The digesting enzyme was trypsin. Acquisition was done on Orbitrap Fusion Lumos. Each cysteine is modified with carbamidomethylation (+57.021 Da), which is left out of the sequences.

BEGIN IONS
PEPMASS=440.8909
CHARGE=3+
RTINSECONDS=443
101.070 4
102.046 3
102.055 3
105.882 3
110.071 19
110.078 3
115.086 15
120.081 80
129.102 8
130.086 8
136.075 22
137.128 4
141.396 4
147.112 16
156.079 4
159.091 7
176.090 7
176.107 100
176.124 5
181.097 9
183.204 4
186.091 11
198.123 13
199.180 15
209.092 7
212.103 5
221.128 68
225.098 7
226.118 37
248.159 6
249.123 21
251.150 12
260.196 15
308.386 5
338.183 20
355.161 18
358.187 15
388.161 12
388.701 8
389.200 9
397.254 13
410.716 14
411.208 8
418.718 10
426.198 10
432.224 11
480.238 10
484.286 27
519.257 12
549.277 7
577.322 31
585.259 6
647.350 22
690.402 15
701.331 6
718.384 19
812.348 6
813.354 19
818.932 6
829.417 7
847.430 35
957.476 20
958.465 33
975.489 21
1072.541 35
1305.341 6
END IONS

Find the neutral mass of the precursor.
The calculation (m/z − 1.00728) × 3 returns 1319.651 Da.

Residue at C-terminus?
Lysine, i.e. K.

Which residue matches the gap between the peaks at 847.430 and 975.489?
The match is glutamine (Q): gap 128.059, residue mass 128.059.

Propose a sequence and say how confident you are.
1. FTPQEAYSHLK (99%)

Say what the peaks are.
101.070 (immonium Q); 102.055 (immonium E); 110.071 (immonium H); 120.081 (immonium F); 129.102 (y1-18); 130.086 (y1-17); 136.075 (immonium Y); 147.112 (y1); 198.123 (internal-PQ-28); 221.128 (a2); 225.098 (internal-SH); 226.118 (internal-PQ); 249.123 (b2); 251.150 (internal-HL); 260.196 (y2); 338.183 (internal-SHL); 355.161 (internal-PQE); 358.187 (y9^3); 388.161 (internal-YSH); 397.254 (y3); 426.198 (internal-PQEA); 484.286 (y4); 647.350 (y5); 718.384 (y6); 829.417 (y7-18); 847.430 (y7); 957.476 (y8-18); 958.465 (y8-17); 975.489 (y8); 1072.541 (y9)